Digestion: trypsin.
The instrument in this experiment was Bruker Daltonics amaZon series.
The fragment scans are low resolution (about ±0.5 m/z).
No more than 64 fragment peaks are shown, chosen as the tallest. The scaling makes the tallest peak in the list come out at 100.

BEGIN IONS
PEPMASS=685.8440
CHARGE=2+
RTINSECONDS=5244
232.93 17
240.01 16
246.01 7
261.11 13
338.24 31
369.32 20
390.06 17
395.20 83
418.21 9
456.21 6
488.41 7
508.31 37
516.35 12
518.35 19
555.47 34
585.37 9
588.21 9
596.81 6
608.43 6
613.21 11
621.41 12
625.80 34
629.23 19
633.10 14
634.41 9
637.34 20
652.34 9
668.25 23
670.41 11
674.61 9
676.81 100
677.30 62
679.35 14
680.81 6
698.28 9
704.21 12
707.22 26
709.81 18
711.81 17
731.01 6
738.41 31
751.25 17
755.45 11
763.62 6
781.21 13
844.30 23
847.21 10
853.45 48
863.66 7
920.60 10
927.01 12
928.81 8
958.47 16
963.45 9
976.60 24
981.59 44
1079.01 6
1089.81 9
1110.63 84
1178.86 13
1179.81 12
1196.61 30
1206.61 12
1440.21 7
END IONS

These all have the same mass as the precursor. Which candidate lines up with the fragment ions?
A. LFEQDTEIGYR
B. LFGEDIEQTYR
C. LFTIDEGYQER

Select A (LFEQDTEIGYR).

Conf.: 99%
Fragment assignments:
338.24 → y2
395.20 → y3
508.31 → y4
637.34 → y5
738.41 → y6
853.45 → y7
981.59 → y8
1110.63 → y9
261.11 → b2
518.35 → b4
976.60 → b8
1196.61 → b10
963.45 → y8-18
958.47 → b8-18
676.81 → precursor-18(2+)